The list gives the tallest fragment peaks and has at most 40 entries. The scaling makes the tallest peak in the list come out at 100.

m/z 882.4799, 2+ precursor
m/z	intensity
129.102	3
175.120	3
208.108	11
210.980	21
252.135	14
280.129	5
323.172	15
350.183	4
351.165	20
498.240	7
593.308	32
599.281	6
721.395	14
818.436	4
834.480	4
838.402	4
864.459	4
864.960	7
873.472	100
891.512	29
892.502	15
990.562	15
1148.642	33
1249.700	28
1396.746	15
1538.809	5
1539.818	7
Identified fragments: y1 +R (175.120); y5 (593.308); y6 +K (721.395); y7 +I (834.480); y8 +G (891.512); y9 +V (990.562); y11 +GT (1148.642); y12 +T (1249.700); y13 +F (1396.746); y15 +AA (1538.809); y16 2+ +P (818.436); b2-H2O (208.108); b3-NH3 (280.129); b4-H2O (350.183); b4-NH3 (351.165); b5-NH3 (498.240); b6-NH3 (599.281); precursor-H2O 2+ (873.472); y15 isotope (1539.818)
Leading candidate: QPAAFTGTVGIKPTYGR (confidence 99%)
Mods: none
Mass error: +4.9 ppm
Explained intensity: 80%
Bonds covered: 11 of 16
Source protein: Glutamyl-tRNA(Gln) amidotransferase subunit A (gatA, Q577Z3)

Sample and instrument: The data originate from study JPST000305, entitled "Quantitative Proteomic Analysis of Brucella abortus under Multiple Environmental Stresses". Sample origin: Brucella abortus. Sample details: strain: 104-M; material: cells. Proteins were cut into peptides with trypsin. Instrument of acquisition: Q Exactive.